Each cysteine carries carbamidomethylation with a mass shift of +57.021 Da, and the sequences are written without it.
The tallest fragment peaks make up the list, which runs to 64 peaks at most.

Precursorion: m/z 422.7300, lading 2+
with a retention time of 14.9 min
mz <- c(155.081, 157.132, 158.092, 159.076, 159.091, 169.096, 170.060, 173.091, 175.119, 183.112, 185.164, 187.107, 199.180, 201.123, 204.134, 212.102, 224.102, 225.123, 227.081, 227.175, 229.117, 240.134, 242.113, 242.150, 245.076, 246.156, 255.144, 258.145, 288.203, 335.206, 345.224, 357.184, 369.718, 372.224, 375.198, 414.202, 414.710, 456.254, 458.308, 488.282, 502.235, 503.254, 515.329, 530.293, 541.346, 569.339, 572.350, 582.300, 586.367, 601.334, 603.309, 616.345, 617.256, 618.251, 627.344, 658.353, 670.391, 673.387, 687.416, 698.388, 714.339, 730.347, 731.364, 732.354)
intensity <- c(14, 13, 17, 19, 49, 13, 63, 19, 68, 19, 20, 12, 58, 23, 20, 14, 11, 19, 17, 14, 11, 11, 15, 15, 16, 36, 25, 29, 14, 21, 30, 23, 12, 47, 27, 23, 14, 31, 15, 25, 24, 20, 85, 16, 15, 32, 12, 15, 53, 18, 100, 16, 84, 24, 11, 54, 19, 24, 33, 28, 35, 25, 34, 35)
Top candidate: LQDIEAR 0.99
Monoisotopic mass: 843.4450 Da
Backbone bonds with an ion: 6 of 6
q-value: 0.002
Precursor neutral mass: 843.445 Da
Residues the ladder does not order: none
Peaks accounted for: 158.09 y1-NH3, 175.12 y1, 225.12 b2-NH3, 242.15 b2, 246.16 y2, 357.18 y3-H2O, 375.20 y3, 488.28 y4, 603.31 y5, 714.34 y6-NH3, 731.36 y6
Probable second peptide in the scan: WGASAPAGK [z=2] - 204.13 y2, 372.22 y4, 530.29 y6, 601.33 y7, 658.35 y8

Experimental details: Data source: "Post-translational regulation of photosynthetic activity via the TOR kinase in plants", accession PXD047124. The material is from Nicotiana benthamiana. Conditions of this sample: material: leaf; treatment: biotin labelling; time: 30 min; extract: streptavidin enrichment of biotinylated proteins. enzyme=trypsin. Spectra from Q Exactive, fragmentation method HCD.